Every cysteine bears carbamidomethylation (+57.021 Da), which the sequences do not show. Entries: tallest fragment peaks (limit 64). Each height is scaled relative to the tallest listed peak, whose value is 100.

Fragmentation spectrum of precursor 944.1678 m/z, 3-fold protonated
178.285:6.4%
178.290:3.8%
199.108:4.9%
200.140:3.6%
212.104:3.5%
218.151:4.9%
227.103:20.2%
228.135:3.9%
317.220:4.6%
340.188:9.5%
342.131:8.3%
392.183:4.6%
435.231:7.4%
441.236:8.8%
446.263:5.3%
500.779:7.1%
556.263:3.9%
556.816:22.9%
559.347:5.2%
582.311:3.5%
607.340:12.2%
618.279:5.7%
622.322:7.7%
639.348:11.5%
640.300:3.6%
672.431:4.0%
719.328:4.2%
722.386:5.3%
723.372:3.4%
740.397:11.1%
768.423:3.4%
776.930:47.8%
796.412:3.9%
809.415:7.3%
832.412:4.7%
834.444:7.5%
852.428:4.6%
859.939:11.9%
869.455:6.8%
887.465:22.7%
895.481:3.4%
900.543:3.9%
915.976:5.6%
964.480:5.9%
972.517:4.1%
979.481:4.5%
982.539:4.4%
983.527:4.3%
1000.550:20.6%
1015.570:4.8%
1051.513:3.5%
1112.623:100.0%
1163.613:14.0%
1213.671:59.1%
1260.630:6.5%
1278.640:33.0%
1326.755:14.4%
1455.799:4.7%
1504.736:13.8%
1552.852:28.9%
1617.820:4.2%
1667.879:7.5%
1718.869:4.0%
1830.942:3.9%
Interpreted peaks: 218.151: y(2) +AK; 317.220: y(3) +V; 446.263: y(4) +E; 559.347: y(5) +L; 672.431: y(6) +L; 900.543: y(8) +DL; 1015.570: y(9) +D; 1112.623: y(10) +P; 556.816: y(10)^2; 1213.671: y(11) +T; 607.340: y(11)^2; 1326.755: y(12) +I; 1455.799: y(13) +E; 1552.852: y(14) +P; 776.930: y(14)^2; 1667.879: y(15) +D; 834.444: y(15)^2; 1830.942: y(16) +Y; 915.976: y(16)^2; 972.517: y(17)^2 +I; 228.135: b(2) +QV; 639.348: b(6); 740.397: b(7) +T; 887.465: b(8) +F; 1000.550: b(9) +I; 1163.613: b(10) +Y; 1278.640: b(11) +D; 1504.736: b(13) +PE; 1617.820: b(14) +I; 1718.869: b(15) +T; 768.423: y(14)-NH3^2; 622.322: b(6)-NH3; 722.386: b(7)-H2O; 723.372: b(7)-NH3; 869.455: b(8)-H2O; 982.539: b(9)-H2O; 983.527: b(9)-NH3; 1260.630: b(11)-H2O; 200.140: a(2); 199.108: int(TP); 212.104: int(PN); 227.103: int(PE); 340.188: int(PEI); 342.131: int(DPE); 392.183: int(IYD); 441.236: int(PEIT)
Putative peptide: QVSPNLTFIYDPEITPDDLLLEVAK
Probability: 99%
Modified residues: none
Chemical formula: C130H204N28O42
Calculated monoisotopic mass: 2829.4688 Da
Mass error: +4.5 ppm
Bond coverage: 18 of 24
Taxon: Escherichia coli
Measured neutral mass: 2829.482 Da

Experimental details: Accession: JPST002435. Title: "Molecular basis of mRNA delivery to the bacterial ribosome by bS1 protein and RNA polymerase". Sample organism: Escherichia coli. Experimental condition: fraction: peptide SEC fraction 6. The digest was prepared with trypsin. Instrument: Orbitrap Fusion Lumos (fragmentation by HCD).